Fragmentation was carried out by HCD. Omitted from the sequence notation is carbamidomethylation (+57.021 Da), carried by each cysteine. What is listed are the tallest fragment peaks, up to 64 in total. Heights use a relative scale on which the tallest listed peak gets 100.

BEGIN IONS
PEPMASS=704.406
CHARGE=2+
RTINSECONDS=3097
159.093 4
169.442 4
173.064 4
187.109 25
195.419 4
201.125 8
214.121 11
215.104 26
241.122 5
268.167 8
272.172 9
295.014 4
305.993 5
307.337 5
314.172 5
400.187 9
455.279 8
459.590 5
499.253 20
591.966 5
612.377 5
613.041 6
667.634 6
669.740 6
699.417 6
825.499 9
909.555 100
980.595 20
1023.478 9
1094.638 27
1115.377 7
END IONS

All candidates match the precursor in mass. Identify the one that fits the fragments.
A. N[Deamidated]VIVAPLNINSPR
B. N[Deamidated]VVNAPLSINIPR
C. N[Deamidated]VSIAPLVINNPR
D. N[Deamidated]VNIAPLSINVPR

Option: B; peptide: N[Deamidated]VVNAPLSINIPR.

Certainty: 99%
Ion assignments:
  272.172 y2
  612.377 y5
  699.417 y6
  909.555 y8
  455.279 y8^2+
  980.595 y9
  1094.638 y10
  215.104 b2
  314.172 b3
  499.253 b5
  187.109 a2
  201.125 internal LS
  214.121 internal VN